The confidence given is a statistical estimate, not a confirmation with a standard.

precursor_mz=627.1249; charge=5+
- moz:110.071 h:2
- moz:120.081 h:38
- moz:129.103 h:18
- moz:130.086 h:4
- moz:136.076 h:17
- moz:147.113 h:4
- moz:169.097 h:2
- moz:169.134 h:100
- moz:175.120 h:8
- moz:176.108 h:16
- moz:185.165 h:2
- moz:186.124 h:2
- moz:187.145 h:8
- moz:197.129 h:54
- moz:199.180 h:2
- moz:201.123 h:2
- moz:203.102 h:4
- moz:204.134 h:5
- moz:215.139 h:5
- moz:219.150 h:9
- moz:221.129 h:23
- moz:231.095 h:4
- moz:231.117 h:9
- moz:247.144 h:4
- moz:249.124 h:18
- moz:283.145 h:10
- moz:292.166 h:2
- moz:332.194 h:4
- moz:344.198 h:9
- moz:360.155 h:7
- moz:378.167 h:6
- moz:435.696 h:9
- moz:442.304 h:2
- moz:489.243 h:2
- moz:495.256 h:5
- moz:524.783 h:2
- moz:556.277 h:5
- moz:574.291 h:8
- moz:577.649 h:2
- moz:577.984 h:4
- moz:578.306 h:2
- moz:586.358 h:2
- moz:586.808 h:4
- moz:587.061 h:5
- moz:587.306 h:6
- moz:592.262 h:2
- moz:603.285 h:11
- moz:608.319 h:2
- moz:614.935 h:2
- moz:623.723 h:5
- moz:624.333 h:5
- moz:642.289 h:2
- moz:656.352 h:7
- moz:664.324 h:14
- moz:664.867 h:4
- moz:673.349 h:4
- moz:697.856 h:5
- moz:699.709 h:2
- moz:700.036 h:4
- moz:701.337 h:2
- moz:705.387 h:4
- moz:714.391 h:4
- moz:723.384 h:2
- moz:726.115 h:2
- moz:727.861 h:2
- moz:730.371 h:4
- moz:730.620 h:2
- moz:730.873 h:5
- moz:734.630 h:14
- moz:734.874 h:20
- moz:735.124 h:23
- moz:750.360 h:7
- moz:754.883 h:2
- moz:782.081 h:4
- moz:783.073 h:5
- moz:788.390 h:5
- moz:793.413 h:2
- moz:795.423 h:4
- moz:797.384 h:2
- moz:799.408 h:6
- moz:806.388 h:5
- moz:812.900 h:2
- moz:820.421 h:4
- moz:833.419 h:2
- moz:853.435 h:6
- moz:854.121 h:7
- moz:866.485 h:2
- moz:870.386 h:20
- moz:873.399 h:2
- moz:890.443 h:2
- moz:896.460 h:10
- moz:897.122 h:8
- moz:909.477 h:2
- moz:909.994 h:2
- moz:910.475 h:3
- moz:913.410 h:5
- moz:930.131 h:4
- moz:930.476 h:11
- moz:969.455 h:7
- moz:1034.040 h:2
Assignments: 110.071: immonium H, 120.081: immonium F, 129.103: y1-H2O, 130.086: y1-NH3, 136.076: immonium Y, 147.113: y1, 169.134: a2, 186.124: y2-H2O, 187.145: internal TI-CO, 197.129: b2, 204.134: y2, 215.139: internal TI, 219.150: internal VF-CO, 221.129: internal FT-CO, 247.144: internal VF, 249.124: internal FT, 292.166: internal KY, 332.194: y4, 344.198: b3, 360.155: internal FTE-H2O, 378.167: internal FTE, 435.696: y8 2+, 442.304: internal TIKV, 495.256: y5, 556.277: b5-H2O, 574.291: b5, 577.649: y15 3+, 577.984: y15 3+ isotope, 623.723: parent-NH3 5+, 642.289: y6, 656.352: y12 2+, 673.349: b6, 701.337: b12 2+, 782.081: y20 3+, 788.390: b7, 793.413: y14-NH3 2+, 806.388: y8-CH4SO, 820.421: y21 3+, 853.435: y22 3+, 870.386: y8, 896.460: y23 3+, 930.131: y24 3+, 969.455: y9
Top hit: PVFTEVDTFHLDKYKTIKVPMM[Oxidation]YGAGK
Reliability: more likely than not, 80%
Next best: PVFTEVDTFHLDKYKTIKVPM[Oxidation]MYGAGK [less likely, 15%]
The peaks do not settle the modification site.
Protein's organism: Homo sapiens
Observed mass: 3130.588 Da

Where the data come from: Organism of origin: Homo sapiens. These are HCD spectra.